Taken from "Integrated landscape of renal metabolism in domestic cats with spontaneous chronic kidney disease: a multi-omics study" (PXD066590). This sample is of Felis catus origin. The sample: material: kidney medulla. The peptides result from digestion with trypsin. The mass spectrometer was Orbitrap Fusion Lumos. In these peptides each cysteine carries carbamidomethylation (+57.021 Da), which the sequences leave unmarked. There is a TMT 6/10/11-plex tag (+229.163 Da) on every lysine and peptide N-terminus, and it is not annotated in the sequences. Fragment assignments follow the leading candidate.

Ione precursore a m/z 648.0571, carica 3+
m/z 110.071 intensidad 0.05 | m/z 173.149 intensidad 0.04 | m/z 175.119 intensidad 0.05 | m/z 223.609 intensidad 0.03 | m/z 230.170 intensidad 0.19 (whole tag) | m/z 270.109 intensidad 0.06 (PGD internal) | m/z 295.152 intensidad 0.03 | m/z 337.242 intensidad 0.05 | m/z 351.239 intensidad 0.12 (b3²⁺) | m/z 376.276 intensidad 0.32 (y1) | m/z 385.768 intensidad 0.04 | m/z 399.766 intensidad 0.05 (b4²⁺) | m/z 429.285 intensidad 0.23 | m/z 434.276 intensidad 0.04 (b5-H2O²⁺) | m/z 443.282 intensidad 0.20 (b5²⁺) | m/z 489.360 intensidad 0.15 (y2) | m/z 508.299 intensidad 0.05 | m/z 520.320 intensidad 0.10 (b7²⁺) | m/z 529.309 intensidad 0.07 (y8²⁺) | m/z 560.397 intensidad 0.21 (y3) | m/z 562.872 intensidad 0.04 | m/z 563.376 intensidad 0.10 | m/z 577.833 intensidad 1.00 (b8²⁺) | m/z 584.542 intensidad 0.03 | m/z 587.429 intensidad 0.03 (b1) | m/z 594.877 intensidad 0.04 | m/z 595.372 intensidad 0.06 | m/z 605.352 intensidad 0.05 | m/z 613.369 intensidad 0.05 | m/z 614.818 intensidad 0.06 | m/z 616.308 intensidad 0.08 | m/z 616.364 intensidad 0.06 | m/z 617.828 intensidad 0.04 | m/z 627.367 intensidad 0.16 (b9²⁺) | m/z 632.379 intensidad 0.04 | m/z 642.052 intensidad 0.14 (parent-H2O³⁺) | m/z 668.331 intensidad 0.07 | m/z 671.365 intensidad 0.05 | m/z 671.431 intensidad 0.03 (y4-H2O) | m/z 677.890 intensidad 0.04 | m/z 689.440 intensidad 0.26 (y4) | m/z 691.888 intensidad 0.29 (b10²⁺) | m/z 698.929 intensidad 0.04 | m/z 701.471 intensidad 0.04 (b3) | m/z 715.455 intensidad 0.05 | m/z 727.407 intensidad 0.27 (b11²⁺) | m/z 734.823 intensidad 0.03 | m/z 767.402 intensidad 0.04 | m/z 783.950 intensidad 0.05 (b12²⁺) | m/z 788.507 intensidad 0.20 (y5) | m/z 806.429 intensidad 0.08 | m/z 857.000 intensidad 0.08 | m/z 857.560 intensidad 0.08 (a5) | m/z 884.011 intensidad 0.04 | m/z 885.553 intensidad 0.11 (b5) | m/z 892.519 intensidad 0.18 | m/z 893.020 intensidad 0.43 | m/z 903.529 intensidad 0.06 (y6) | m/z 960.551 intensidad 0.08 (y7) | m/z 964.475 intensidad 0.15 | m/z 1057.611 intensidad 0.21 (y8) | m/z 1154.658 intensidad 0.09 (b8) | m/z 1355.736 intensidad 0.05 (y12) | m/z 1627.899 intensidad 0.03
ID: KGGPSPGDVEAIK - 0.99
Backbone bonds with an ion: 11 of 12
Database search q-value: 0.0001
Species: Felis catus
Measured neutral mass: 1941.149 Da
Stretches of unproven order: none